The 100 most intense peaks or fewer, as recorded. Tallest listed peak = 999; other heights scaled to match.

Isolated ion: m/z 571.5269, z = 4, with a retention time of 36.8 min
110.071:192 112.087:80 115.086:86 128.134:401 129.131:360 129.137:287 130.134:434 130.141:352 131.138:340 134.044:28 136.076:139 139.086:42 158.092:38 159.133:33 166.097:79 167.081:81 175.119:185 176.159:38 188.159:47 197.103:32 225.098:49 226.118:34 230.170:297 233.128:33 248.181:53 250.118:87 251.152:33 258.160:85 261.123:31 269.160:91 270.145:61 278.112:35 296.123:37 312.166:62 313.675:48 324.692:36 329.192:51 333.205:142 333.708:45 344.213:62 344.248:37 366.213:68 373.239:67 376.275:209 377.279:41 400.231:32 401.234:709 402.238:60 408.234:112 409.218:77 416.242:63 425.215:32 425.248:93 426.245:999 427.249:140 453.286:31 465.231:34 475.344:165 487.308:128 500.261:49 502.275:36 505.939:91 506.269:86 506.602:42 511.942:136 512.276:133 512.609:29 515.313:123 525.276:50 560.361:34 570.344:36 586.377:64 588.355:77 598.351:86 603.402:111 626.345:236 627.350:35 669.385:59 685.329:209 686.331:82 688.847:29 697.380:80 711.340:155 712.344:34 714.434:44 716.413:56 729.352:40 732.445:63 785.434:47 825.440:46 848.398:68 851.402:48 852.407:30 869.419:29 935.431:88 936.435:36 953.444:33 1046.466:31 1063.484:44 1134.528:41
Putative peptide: [+229.1629]-GGGPQAQSHGEARLS[+79.9663]DPPGR
Posterior probability: 65%
Other candidates: [+229.1629]-GGGPQAQS[+79.9663]HGEARLSDPPGR (prob. 25%)
Precursor neutral mass: 2282.078 Da
Peak assignments for the first candidate: immonium H at 110.071, immonium R-NH3 at 112.087, reporter at 128.134, reporter at 129.131, reporter at 129.137, reporter at 130.134, reporter at 130.141, reporter at 131.138, y1-NH3 at 158.092, y1 at 175.119, whole tag at 230.170, y3-NH3 at 312.166, y3 at 329.192, b2 at 344.213, a3 at 373.239, b3 at 401.234, b3 isotope at 402.238, y4-H2O at 408.234, y4-NH3 at 409.218, int(PQAQ) at 425.215, y4 at 426.245, y4 isotope at 427.249, a5 at 598.351, b5 at 626.345, b5 isotope at 627.350, a6 at 669.385, b6 at 697.380, b7 at 825.440, b19-NH3 2+ at 1046.466

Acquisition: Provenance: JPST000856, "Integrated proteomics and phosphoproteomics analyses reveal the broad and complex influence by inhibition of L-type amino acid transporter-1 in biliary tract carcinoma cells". The sample originates from Homo sapiens. Sample details: strain: KKU-213; material: biliary tract cancer cells; extract: IMAC phosphopeptide enrichment. The proteins had been digested by trypsin. Recorded on Q Exactive.